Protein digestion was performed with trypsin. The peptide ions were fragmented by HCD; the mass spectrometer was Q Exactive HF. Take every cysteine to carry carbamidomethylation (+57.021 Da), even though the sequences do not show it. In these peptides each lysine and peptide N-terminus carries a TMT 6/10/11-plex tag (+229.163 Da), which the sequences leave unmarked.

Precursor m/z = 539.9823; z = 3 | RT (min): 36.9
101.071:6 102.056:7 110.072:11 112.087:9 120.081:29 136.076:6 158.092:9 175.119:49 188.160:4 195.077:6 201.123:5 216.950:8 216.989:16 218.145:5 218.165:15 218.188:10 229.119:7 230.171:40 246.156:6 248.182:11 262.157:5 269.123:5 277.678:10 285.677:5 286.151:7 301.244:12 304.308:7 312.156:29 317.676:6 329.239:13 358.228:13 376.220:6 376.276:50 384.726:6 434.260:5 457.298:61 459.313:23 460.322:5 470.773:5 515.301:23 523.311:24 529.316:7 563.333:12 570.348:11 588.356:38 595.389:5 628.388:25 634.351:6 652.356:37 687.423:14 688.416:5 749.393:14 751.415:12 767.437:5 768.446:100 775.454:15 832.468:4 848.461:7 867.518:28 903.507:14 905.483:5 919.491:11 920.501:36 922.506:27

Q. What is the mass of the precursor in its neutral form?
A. Using (m/z − 1.00728) × 3, the mass is 1616.925 Da.

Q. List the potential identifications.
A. QVPVDVVEM(+15.99)K 99%

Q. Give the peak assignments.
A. 768.45 b5; 457.30 b2; 376.28 y1; 230.17 whole tag; 588.36 y3-CH4SO; 652.36 y3; 312.16 internal PVD; 867.52 b6; 523.31 y2; 459.31 y2-CH4SO; 687.42 y4-CH4SO; 358.23 b1; 751.42 y4; 102.06 E immonium; 317.68 y3-H2O 2+; 634.35 y3-H2O; 101.07 Q immonium; 376.22 y4 2+; 262.16 y2 2+; 832.47 y5-H2O

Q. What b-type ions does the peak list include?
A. b1, b2, b5 and b6.